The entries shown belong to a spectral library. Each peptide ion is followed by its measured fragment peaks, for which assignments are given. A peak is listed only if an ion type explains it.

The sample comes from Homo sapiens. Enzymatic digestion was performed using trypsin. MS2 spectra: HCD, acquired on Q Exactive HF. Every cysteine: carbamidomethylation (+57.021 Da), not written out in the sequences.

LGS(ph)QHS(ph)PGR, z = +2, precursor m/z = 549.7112
```text
171.113 [52] b2
175.119 [89] y1
240.134 [97] b3-H3PO4
317.129 [37] y5^2+
329.193 [348] y3
332.169 [27] y6-H3PO4^2+
368.194 [23] b4-H3PO4
372.153 [37] y6-H2O^2+
372.645 [76] y6-NH3^2+
381.159 [25] y6^2+
398.214 [46] y4-H3PO4
415.669 [438] y7-H3PO4^2+
444.180 [180] y8-H3PO4^2+
496.192 [45] y4
500.722 [1000] precursor-H3PO4^2+
505.253 [40] b5-H3PO4
535.273 [84] y5-H3PO4
633.251 [45] y5
672.250 [70] b6-H3PO4
826.324 [22] b8-H3PO4
```
Probability: 99%

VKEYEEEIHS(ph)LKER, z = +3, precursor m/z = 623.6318
```text
110.072 [129] Imm-H
175.119 [107] y1
211.145 [76] b2-NH3
228.171 [238] b2
304.162 [95] y2
357.214 [143] b3
376.214 [130] y6-H3PO4^2+
425.203 [98] y6^2+
432.257 [49] y3
432.757 [82] y7-H3PO4^2+
481.745 [75] y7^2+
545.341 [56] y4
551.198 [55] EYEE internal
561.798 [66] y9-H3PO4^2+
590.608 [423] y13^3+
590.973 [658] precursor-H3PO4^3+
610.787 [65] y9^2+
614.362 [104] y5-H3PO4
626.320 [125] y10-H3PO4^2+
707.852 [378] y11-H3PO4^2+
712.339 [80] y5
751.421 [132] y6-H3PO4
756.841 [189] y11^2+
772.374 [1000] y12-H3PO4^2+
812.357 [226] y12-H2O^2+
821.363 [354] y12^2+
836.421 [199] y13-H3PO4^2+
885.410 [62] y13^2+
```
Probability: 99%

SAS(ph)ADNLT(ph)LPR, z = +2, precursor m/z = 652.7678
```text
131.082 [287] a2
159.077 [182] b2
228.098 [291] b3-H3PO4
272.172 [1000] y2
299.135 [155] b4-H3PO4
385.255 [198] y3
468.294 [484] y4-H3PO4
581.377 [242] y5-H3PO4
603.779 [299] precursor-H3PO4^2+
695.420 [285] y6-H3PO4
810.446 [419] y7-H3PO4
881.484 [236] y8-H3PO4
```
Probability: 90%
Alternative assignments: S(ph)ASADNLT(ph)LPR, probability 5%

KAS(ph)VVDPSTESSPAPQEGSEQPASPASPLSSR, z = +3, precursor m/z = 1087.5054
```text
169.098 [36] PA internal
175.119 [42] y1
200.140 [34] b2
226.119 [80] PQ internal
256.129 [89] SPA internal
262.151 [32] y2
349.183 [48] y3
355.162 [92] PQE internal
368.229 [62] b4-H3PO4
407.725 [58] y8^2+
467.298 [93] b5-H3PO4
535.286 [182] y11^2+
559.321 [236] y5
565.276 [118] b5
582.325 [175] b6-H3PO4
590.310 [62] y12-H2O^2+
599.316 [42] y12^2+
628.258 [47] PQEGSE internal
646.353 [89] y6
680.303 [380] b6
814.443 [692] y8
901.475 [207] y9
903.937 [64] y18-H2O^2+
912.941 [473] y18^2+
924.408 [93] b18^2+
972.511 [64] y10
996.986 [158] y20^2+
1040.501 [35] y21^2+
1047.489 [58] b21-H3PO4^2+
1069.565 [1000] y11
1084.016 [38] y22^2+
1094.479 [64] b10
1096.474 [45] b21^2+
1163.498 [32] b11-H2O
1170.565 [61] b12-H3PO4
1181.511 [37] b11
1197.626 [120] y12
1250.532 [85] b12-H2O
1268.542 [120] b12
1291.104 [93] y26^2+
1326.668 [54] y13
1338.656 [107] b14-H3PO4
1413.697 [44] y14
1418.620 [44] b14-H2O
1436.633 [289] b14
1470.721 [113] y15
1599.760 [42] y16
1824.875 [63] y18
```
Probability: 99%

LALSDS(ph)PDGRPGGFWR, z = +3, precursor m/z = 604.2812
```text
120.081 [149] Imm-F
157.134 [503] a2
173.129 [68] LS-CO internal
175.119 [65] y1
185.129 [775] b2
201.124 [80] LS internal
298.213 [65] b3
466.747 [660] y8^2+
515.256 [43] y9-H2O^2+
524.260 [92] y9^2+
542.909 [207] y14^3+
563.779 [54] y10-H2O^2+
572.787 [1000] y10^2+
607.297 [221] y11-H3PO4^2+
656.286 [115] y11^2+
664.811 [510] y12-H3PO4^2+
708.327 [915] y13-H3PO4^2+
713.798 [110] y12^2+
719.362 [94] y6
757.315 [570] y13^2+
764.869 [790] y14-H3PO4^2+
800.387 [311] y15-H3PO4^2+
804.851 [58] y14-H2O^2+
813.858 [401] y14^2+
849.377 [261] y15^2+
932.487 [63] y8
```
Probability: 99%